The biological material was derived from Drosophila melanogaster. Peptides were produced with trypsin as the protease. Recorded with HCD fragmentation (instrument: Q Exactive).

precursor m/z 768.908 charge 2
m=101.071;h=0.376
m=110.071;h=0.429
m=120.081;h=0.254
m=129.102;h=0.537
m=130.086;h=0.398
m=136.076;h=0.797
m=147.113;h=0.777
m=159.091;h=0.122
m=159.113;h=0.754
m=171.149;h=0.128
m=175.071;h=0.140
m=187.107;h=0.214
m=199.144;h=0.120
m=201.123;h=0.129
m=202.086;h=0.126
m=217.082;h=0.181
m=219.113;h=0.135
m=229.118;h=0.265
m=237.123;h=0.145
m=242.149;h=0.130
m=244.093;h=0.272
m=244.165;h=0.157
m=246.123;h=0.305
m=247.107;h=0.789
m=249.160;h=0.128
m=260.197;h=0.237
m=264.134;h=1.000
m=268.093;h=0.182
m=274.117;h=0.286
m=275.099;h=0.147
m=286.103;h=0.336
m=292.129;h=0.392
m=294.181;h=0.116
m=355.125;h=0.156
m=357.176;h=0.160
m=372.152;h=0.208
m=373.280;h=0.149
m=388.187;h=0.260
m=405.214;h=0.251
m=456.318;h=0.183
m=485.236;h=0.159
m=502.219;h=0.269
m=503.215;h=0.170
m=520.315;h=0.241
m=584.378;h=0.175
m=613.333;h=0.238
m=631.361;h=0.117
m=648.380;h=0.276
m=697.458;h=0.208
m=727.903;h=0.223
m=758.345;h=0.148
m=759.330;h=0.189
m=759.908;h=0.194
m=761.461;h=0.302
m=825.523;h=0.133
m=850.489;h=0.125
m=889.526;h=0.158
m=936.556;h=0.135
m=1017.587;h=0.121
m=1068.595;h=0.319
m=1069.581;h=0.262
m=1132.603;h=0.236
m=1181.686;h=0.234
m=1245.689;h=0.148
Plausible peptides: {"QYLDQQIQM[+15.9949]LIK": 0.99}
Modified residues: oxidation on M9
Bond coverage: 10 of 11
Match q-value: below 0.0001
Neutral mass: 1535.801 Da
Order taken from the database: Q1-Y2
Ion assignments: y1 at 147.113; y2 at 260.197; y3 at 373.280; y4 at 520.315; y5 at 648.380; y6 at 761.461; y7 at 889.526; y8 at 1017.587; y9 at 1132.603; y10 at 1245.689; b2 at 292.129; b3 at 405.214; y1-H2O at 129.102; y1-NH3 at 130.086; y4-CH4SO at 456.318; y5-CH4SO at 584.378; y6-CH4SO at 697.458; y7-CH4SO at 825.523; y10-CH4SO at 1181.686; b2-H2O at 274.117; b2-NH3 at 275.099; b3-NH3 at 388.187; b4-NH3 at 503.215; b6-H2O at 758.345; b6-NH3 at 759.330; a1 at 101.071; a2 at 264.134; parent-H2O++ at 759.908; internal-LD-CO at 201.123; internal-LD at 229.118; internal-QI at 242.149; internal-DQ at 244.093; internal-LDQ at 357.176; internal-DQQ at 372.152; internal-LDQQ at 485.236; Y immonium at 136.076